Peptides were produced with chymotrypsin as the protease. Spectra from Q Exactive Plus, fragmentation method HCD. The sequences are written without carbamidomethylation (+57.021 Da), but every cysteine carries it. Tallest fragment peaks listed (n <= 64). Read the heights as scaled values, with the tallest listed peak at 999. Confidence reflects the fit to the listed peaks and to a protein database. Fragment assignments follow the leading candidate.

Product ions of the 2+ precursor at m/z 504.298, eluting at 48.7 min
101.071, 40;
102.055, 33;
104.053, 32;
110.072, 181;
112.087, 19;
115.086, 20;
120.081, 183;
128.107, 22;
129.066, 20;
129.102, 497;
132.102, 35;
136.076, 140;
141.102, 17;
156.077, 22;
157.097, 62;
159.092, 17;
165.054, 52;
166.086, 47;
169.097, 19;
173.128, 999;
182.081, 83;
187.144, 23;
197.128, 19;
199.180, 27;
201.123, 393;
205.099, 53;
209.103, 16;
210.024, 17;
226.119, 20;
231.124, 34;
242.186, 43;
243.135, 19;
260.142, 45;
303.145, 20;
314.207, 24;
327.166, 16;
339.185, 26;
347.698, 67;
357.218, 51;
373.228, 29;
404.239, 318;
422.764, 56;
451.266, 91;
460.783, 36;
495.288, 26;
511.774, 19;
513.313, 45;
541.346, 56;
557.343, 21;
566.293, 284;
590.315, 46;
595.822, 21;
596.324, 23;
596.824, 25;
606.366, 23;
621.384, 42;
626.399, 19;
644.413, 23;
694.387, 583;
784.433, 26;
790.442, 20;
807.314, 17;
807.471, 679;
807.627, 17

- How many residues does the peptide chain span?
  The peptide is 8 residues long.

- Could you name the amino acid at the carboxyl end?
  That is tyrosine (Y).

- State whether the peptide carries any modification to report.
  No, nothing to report.

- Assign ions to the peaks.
  y1 +Y 182.08, y3 +RL 451.27, y4 +D 566.29, y5 +K 694.39, y5++ 347.70, y6 +I 807.47, y6++ 404.24, y7++ +I 460.78, b2 +SI 201.12, b3 +I 314.21, b6++ +KDR 357.22, y5-NH3++ 339.19, y6-NH3 790.44, a2 173.13, parent-H2O++ 495.29, IK internal 242.19, IKDR internal 513.31, immonium R-NH3 112.09, immonium Y 136.08

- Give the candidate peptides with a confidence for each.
  SIIKDRLY
Match probability: 0.99

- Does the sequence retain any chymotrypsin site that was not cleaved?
  n = 1; after L7.

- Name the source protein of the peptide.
  Isoleucine--tRNA ligase, mitochondrial (IARS2, Q9NSE4), residues 800 to 807.

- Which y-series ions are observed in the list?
  y1, y3, y4, y5, y6 and y7.